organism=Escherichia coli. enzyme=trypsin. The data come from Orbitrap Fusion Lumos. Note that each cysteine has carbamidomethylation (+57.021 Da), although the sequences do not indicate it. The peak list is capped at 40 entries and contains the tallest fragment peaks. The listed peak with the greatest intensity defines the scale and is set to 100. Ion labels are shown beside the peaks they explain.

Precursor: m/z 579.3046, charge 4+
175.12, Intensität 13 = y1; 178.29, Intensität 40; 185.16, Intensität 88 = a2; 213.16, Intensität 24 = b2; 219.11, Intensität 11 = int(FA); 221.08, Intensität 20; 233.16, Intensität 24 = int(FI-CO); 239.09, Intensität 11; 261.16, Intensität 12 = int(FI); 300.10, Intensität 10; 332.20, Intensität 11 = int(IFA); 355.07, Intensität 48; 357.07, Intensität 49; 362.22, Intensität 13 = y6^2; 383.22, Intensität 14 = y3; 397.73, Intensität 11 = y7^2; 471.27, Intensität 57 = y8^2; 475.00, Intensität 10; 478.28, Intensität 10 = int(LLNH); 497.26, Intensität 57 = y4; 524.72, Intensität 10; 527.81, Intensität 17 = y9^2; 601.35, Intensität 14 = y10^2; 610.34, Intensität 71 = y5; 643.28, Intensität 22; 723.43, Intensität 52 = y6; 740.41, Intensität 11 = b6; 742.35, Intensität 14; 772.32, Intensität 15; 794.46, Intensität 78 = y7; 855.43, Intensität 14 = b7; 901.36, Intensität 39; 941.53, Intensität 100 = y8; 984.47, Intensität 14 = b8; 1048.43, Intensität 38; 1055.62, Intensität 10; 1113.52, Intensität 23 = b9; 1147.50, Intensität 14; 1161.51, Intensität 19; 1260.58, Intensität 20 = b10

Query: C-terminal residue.
R, that is, arginine.

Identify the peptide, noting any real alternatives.
LVNREQDEEFIFALLNHAR
Assignment confidence: 0.99